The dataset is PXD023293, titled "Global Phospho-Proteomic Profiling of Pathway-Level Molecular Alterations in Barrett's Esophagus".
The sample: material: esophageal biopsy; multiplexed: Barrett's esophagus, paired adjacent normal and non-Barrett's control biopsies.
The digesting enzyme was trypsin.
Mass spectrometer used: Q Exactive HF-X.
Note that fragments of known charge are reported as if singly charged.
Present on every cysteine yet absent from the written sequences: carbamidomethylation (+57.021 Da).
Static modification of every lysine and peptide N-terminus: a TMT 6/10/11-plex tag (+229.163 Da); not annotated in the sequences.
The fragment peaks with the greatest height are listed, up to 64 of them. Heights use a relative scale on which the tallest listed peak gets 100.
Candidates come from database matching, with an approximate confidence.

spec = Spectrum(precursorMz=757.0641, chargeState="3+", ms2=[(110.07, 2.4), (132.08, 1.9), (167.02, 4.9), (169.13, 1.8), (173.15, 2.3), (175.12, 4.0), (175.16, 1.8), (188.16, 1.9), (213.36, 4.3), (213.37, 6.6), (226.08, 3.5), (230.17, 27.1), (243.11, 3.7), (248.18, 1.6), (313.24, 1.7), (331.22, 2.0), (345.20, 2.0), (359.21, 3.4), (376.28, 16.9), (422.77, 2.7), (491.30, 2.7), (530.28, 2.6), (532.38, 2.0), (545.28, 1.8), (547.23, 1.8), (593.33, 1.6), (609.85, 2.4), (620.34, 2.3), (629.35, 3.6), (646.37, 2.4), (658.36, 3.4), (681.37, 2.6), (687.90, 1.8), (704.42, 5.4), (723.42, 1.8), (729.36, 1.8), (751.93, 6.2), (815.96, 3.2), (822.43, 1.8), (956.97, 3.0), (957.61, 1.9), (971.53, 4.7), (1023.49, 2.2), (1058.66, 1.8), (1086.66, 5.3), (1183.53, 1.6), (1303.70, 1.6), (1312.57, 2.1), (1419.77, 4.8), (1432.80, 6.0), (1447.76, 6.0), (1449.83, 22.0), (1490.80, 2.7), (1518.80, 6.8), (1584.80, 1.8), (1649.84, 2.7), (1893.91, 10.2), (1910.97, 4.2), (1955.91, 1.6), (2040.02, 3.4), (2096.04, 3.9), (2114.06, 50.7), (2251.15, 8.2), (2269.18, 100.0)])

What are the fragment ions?
intact tag	230.17
a1	331.22
b1	359.21
y1	376.28
b4 2+	422.77
y2	491.30
y3	620.34
y5	822.43
b5	957.61
y8	1023.49
a6	1058.66
b6	1086.66
y9	1183.53
b8	1303.70
y10	1312.57
a10	1419.77
b10	1447.76
a11	1490.80
b11	1518.80
b12	1649.84
b14	1893.91
y14	1910.97
prec	2269.18

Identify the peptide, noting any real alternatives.
EGAKLECGGSAMEDK, probability 99%

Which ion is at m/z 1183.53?
What appears at m/z 1183.53 is y9, namely the last 9 residues (CGGSAMEDK), charge 1+.

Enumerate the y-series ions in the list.
y1, y2, y3, y5, y8, y9, y10 and y14.